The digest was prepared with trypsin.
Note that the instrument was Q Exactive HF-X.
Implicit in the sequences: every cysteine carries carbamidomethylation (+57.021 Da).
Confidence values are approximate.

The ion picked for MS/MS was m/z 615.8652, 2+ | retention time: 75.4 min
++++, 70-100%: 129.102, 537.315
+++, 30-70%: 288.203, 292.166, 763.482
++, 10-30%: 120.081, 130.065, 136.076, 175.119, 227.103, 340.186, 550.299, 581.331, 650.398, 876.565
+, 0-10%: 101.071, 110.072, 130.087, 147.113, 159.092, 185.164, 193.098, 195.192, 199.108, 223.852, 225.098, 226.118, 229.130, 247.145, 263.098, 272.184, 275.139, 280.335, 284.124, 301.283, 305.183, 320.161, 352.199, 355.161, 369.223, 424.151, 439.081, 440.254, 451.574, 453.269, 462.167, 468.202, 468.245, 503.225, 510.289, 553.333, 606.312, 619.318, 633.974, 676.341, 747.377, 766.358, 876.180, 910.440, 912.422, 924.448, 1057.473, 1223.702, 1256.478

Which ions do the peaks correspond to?
a2 101.071
y1 175.119
b3 226.118
int(GPE) 284.124
int(PEL) 340.186
y3-17 352.199
b4 355.161
y3 369.223
int(PELL) 453.269
b5 468.245
y5 537.315
a6 553.333
b6 581.331
y6 650.398
y7 763.482
y8 876.565

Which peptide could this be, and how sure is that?
AGPELLIPAPPR
ID confidence: confident, 99%
Runners-up: none

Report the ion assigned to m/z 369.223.
Ion y3 is the peak at m/z 369.223: the last 3 residues (PPR), charge 1+.

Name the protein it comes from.
alpha-1,2-Mannosidase (LOC100576383, A0A7M7MGP7), residues 79 to 90.